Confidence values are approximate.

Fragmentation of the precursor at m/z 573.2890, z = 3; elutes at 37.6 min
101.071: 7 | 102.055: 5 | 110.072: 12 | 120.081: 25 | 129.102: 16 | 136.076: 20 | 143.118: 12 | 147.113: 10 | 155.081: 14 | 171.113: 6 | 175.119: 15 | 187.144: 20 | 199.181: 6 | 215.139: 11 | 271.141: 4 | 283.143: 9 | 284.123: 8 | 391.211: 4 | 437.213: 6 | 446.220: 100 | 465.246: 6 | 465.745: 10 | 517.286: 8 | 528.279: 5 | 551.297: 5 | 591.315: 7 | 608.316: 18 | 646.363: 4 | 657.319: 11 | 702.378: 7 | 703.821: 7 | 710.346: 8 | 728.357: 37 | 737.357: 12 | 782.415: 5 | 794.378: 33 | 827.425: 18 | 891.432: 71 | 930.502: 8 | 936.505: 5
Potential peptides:
- AK[GG]DVEAVPGEGFQTR (prob. 0.99)
Precursor mass error: +1.2 ppm
Matched intensity: 70%
Bond coverage: 9 of 14
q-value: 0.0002
Order not fixed by the main ion series: A1-V4, F12-T14
Annotation: [(175.12, "y1 +R"), (551.30, "y4 +FQT"), (608.32, "y5 +G"), (737.36, "y6 +E"), (794.38, "y7 +G"), (891.43, "y8 +P"), (446.22, "y8 2+"), (528.28, "b4"), (657.32, "b5 +E"), (728.36, "b6 +A"), (827.43, "b7 +V"), (437.21, "y8-H2O 2+"), (710.35, "b6-H2O"), (143.12, "internal-AV-CO"), (155.08, "internal-PG"), (171.11, "internal-AV"), (284.12, "internal-PGE"), (101.07, "immonium Q"), (102.06, "immonium E"), (120.08, "immonium F")]

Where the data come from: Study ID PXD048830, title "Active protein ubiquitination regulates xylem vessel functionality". Organism of origin: Arabidopsis thaliana. Experimental condition: material: seedling; treatment: dexamethasone (DEX); dose: 10 uM; time: 6 h; medium: Murashige and Skoog medium; extract: ubiquitin remnant (K-ε-GG) peptide immunoprecipitation. Digestion protease: trypsin. The peptide ions were fragmented by HCD; the mass spectrometer was Q Exactive Plus.